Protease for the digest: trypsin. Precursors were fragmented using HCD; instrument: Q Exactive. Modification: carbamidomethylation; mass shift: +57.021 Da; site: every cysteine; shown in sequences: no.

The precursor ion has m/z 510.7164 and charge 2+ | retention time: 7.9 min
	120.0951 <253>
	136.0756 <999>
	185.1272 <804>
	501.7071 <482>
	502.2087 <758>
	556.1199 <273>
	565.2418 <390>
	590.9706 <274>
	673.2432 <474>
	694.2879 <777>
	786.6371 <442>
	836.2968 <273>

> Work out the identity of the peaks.
y1+ +R(+10) at 185.1272; y4+ +CGY at 565.2418; y5+ +E at 694.2879; b5+ at 673.2432; b6+ +Y at 836.2968; precursor-H2O++ at 501.7071; precursor-NH3++ at 502.2087; immonium Y at 136.0756

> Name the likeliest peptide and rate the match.
1) CR(+10)ECGYR(+10) 0.99

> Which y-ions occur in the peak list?
y1, y4 and y5.

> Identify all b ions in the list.
b5 and b6.

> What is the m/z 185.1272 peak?
m/z 185.1272 is due to y1+, that is, the last residue (R), charge 1+.